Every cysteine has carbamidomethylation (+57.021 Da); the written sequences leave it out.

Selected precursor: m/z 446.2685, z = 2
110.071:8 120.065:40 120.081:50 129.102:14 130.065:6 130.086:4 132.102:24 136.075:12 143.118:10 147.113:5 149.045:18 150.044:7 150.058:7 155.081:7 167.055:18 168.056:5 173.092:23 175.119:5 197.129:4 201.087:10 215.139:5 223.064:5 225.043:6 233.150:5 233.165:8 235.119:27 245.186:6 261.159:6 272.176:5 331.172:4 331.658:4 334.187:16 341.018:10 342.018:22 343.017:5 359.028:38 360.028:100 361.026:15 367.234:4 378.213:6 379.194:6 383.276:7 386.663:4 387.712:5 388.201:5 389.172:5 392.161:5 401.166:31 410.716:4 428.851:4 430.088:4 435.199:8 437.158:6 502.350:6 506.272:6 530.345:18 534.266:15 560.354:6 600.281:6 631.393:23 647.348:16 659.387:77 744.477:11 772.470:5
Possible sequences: {"AEPHVLLL": "65%"}
Fragment ions:
110.071 8 immonium H
120.065 40 n/a
120.081 50 n/a
129.102 14 n/a
130.065 6 n/a
130.086 4 n/a
132.102 24 y1
136.075 12 n/a
143.118 10 n/a
147.113 5 n/a
149.045 18 n/a
150.044 7 n/a
150.058 7 n/a
155.081 7 n/a
167.055 18 n/a
168.056 5 n/a
173.092 23 a2
175.119 5 n/a
197.129 4 n/a
201.087 10 b2
215.139 5 n/a
223.064 5 n/a
225.043 6 n/a
233.150 5 n/a
233.165 8 n/a
235.119 27 n/a
245.186 6 y2
261.159 6 n/a
272.176 5 n/a
331.172 4 n/a
331.658 4 n/a
334.187 16 n/a
341.018 10 n/a
342.018 22 n/a
343.017 5 n/a
359.028 38 n/a
360.028 100 n/a
361.026 15 n/a
367.234 4 n/a
378.213 6 n/a
379.194 6 n/a
383.276 7 n/a
386.663 4 n/a
387.712 5 n/a
388.201 5 n/a
389.172 5 n/a
392.161 5 n/a
401.166 31 n/a
410.716 4 n/a
428.851 4 n/a
430.088 4 n/a
435.199 8 b4
437.158 6 n/a
502.350 6 n/a
506.272 6 a5
530.345 18 n/a
534.266 15 b5
560.354 6 n/a
600.281 6 n/a
631.393 23 n/a
647.348 16 b6
659.387 77 n/a
744.477 11 n/a
772.470 5 n/a

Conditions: The sample under study is from Bos taurus. Sample details: material: rod outer segment membranes. Digestion of the proteins employed trypsin. Instrument: Orbitrap Exploris 480; fragmentation: HCD.